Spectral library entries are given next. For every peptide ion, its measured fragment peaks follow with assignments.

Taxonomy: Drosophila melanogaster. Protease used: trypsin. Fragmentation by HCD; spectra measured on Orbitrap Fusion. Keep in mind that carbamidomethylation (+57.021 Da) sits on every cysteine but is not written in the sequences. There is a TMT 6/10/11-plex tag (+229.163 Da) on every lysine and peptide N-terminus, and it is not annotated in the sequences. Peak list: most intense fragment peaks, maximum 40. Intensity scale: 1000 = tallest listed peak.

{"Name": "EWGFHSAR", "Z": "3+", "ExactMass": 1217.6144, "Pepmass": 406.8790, "mz_values": [749.384, 721.387, 690.393, 674.335, 602.313, 589.345, 545.292, 518.308, 517.297, 473.255, 470.246, 453.219, 387.291, 359.212, 333.188, 331.217, 316.161, 313.243, 272.171, 259.152, 255.145, 250.691, 246.156, 235.627, 230.170, 228.180, 227.959, 226.621, 225.098, 175.119, 173.092, 159.091, 159.076, 158.092, 157.125, 145.097, 120.081, 116.070, 112.087, 110.071], "intensity_values": [66, 177, 60, 52, 372, 77, 151, 54, 78, 78, 191, 51, 175, 261, 453, 96, 34, 49, 83, 53, 125, 68, 66, 141, 522, 73, 35, 79, 85, 333, 35, 129, 61, 127, 86, 35, 737, 47, 48, 1000], "annotation": ["b4", "a4", "", "y6", "b3", "", "b2", "", "a2", "", "y4", "y4-NH3", "", "b1", "y3", "a1", "y3-NH3", "", "", "", "", "", "y2", "y4++", "cleaved tag", "", "", "y4-H2O++", "int. HS", "y1", "", "imm W", "int. SA", "y1-NH3", "", "", "imm F", "", "imm R-NH3", "imm H"]}
Estimated probability: 99%

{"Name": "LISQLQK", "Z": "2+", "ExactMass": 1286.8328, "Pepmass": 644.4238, "mz_values": [1133.723, 1132.720, 1129.714, 1058.675, 945.593, 930.581, 912.573, 832.508, 784.511, 756.517, 745.475, 728.447, 671.428, 659.346, 653.417, 617.417, 573.344, 560.396, 543.371, 528.773, 514.776, 504.334, 474.788, 472.295, 456.338, 428.342, 376.275, 359.212, 343.254, 315.259, 230.170, 227.960, 216.097, 188.159, 186.152, 176.159, 175.119, 136.076, 120.081, 110.071], "intensity_values": [166, 129, 358, 101, 232, 47, 133, 312, 192, 67, 60, 54, 252, 41, 61, 165, 41, 54, 146, 46, 40, 209, 54, 42, 279, 68, 318, 40, 579, 287, 1000, 79, 44, 77, 38, 71, 39, 41, 91, 84], "annotation": ["", "", "", "", "y6", "", "b6", "y5", "b5", "a5", "y4", "y4-NH3", "b4", "", "b4-H2O", "y3", "", "", "b3", "", "", "y2", "", "", "b2", "a2", "y1", "", "b1", "a1", "cleaved tag", "", "int. SQ", "", "", "", "", "", "", ""]}
Estimated probability: 99%

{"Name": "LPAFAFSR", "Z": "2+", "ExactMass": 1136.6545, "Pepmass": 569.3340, "mz_values": [983.540, 982.547, 979.535, 962.515, 908.498, 795.414, 795.351, 778.387, 777.402, 729.450, 658.412, 630.418, 627.324, 621.302, 534.270, 511.344, 480.255, 409.220, 387.202, 359.208, 343.254, 316.165, 315.259, 262.151, 245.124, 230.170, 229.186, 227.960, 227.102, 188.159, 186.153, 176.159, 175.119, 169.097, 158.092, 141.102, 120.081, 115.087, 112.087, 110.071], "intensity_values": [165, 159, 247, 61, 66, 729, 42, 85, 48, 179, 240, 70, 62, 49, 59, 217, 50, 54, 203, 65, 332, 228, 385, 50, 130, 1000, 54, 66, 54, 72, 44, 52, 232, 198, 120, 61, 437, 46, 71, 41], "annotation": ["", "", "", "", "", "y7", "", "y7-NH3", "y7-H2O", "b5", "b4", "a4", "y5", "int. PAFAFS", "int. PAFAF", "b3", "y4", "y3", "int. PAFA", "", "b1", "int. PAF", "a1", "y2", "y2-NH3", "cleaved tag", "", "", "", "", "", "", "y1", "int. PA", "y1-NH3", "int. PA-CO", "imm F", "", "imm R-NH3", ""]}
Estimated probability: 99%